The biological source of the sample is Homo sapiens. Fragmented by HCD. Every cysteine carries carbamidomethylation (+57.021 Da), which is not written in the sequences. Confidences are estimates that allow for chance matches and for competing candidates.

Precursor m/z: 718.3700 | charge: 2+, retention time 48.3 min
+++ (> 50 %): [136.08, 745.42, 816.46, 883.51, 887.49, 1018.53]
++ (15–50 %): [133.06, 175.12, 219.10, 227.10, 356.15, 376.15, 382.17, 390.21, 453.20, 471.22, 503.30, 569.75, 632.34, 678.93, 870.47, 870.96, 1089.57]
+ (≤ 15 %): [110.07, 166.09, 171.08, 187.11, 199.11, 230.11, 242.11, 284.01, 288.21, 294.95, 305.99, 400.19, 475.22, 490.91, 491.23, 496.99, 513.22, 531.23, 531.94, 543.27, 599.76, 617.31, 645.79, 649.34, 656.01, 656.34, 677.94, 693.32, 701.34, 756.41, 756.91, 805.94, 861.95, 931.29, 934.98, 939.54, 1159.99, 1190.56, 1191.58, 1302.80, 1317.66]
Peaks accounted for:
175.12,y1
390.21,y3
400.19,b5-H2O
503.30,y4
531.23,b6-H2O
632.34,y5
745.42,y6
816.46,y7
870.47,y8-NH3
887.49,y8
1018.53,y9
1089.57,y10
Likeliest peptide: GTSTAMAALELTNR, 99%
PTMs: none
Matched intensity: 42%
Source protein: Autophagy-related protein 2 homolog B (ATG2B, Q96BY7)
Position in protein: 1933-1946
Protein's organism: Homo sapiens
Order not shown by the fragments: G1-T4, T12-N13